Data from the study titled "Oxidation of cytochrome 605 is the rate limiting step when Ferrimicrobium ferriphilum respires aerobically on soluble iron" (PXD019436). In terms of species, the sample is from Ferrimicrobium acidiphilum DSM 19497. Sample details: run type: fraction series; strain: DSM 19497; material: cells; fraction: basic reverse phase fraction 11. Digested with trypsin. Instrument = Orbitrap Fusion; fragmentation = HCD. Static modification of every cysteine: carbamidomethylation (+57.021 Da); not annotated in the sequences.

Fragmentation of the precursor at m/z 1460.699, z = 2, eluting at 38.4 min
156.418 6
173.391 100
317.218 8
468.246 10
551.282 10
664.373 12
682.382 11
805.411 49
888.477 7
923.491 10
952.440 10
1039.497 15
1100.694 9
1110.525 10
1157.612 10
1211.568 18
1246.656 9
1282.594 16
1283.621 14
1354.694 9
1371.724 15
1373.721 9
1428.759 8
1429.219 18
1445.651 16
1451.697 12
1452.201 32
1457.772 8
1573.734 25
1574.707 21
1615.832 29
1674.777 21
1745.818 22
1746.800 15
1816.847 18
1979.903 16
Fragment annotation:
317.218 y3
805.411 y7
952.440 y8
1039.497 y9
1110.525 y10
1211.568 y11
1282.594 y12
1445.651 y13
1573.734 y15
1674.777 y16
1745.818 y17
1816.847 y18
1979.903 y19
1283.621 y25²⁺
468.246 b5
682.382 b7
1246.656 b13
551.282 b6-H2O
664.373 b7-H2O
923.491 b10-H2O
1451.697 p-H2O²⁺
1452.201 p-NH3²⁺
Rank 1: APADITIGTTYAATGAYATASM[+15.9949]PEFDGLK
Chance of being right: 99%
Other contenders: nothing close
Modified residues: oxidation on M22
Formula: C129H198N30O45S
Theoretical neutral mass: 2919.3848 Da
Intensity explained: 58%
Backbone bonds with an ion: 16 of 28
Species: Ferrimicrobium acidiphilum
Measured neutral mass: 2919.383 Da